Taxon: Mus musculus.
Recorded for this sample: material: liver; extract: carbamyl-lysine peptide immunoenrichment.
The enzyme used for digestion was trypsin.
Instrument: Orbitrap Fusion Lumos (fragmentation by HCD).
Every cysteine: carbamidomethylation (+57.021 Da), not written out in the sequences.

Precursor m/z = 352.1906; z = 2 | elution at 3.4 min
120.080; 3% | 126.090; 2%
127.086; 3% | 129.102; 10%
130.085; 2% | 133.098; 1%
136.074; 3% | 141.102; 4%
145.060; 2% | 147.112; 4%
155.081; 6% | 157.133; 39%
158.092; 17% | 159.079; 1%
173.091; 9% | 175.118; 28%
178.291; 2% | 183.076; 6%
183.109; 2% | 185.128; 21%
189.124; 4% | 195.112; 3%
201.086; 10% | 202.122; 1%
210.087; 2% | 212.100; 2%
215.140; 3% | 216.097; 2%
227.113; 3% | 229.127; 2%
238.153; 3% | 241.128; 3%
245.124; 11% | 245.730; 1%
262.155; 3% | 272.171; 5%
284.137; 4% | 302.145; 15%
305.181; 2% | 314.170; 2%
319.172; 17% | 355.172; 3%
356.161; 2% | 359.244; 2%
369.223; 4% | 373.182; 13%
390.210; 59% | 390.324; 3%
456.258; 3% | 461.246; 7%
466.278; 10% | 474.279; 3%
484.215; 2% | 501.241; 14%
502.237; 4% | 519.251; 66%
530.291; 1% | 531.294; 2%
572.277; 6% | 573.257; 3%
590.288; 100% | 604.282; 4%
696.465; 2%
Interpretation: IAEAGSR
Assignment confidence: almost certain, 99%
Could also be: none in contention
Precursor error: +0.8 ppm
Matched intensity: 76%
Measured neutral mass: 702.367 Da
Explained peaks: 145.060 internal GS | 157.133 a2 | 158.092 y1-NH3 | 173.091 internal AE-CO | 175.118 y1 | 183.076 internal AE-H2O | 185.128 b2 | 201.086 internal AE | 216.097 internal AGS | 245.124 y2-NH3 | 302.145 y3-NH3 | 314.170 b3 | 319.172 y3 | 373.182 y4-NH3 | 390.210 y4 | 501.241 y5-H2O | 519.251 y5 | 572.277 y6-H2O | 573.257 y6-NH3 | 590.288 y6